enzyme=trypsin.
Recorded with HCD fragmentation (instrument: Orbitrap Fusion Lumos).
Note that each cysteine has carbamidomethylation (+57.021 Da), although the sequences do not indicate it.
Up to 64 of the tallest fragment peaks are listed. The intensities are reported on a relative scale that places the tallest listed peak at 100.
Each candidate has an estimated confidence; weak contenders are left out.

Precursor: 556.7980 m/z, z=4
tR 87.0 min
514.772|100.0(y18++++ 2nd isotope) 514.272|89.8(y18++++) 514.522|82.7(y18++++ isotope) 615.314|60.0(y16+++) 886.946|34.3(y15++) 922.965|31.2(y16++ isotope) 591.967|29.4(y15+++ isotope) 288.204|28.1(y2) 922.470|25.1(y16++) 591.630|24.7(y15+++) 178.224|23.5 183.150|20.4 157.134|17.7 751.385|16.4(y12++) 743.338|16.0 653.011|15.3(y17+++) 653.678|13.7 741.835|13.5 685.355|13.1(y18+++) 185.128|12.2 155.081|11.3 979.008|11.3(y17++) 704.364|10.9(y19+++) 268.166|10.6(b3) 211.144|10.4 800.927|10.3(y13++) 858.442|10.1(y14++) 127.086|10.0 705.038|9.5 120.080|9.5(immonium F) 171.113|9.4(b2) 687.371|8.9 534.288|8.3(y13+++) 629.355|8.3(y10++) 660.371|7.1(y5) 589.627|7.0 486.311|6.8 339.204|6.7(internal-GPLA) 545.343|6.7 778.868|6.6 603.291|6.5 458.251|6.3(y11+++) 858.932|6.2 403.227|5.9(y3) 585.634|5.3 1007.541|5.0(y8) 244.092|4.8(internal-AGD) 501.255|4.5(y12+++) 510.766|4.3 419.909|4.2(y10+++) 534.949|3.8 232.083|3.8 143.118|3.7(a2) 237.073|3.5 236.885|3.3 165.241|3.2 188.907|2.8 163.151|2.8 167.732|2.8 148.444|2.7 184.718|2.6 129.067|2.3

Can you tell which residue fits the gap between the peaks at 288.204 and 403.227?
The interval measures 115.023 and matches aspartate (D), residue mass 115.027.

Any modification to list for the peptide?
Nope.

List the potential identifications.
  LGPLAGDVEDHLSFLEKDLR (0.99)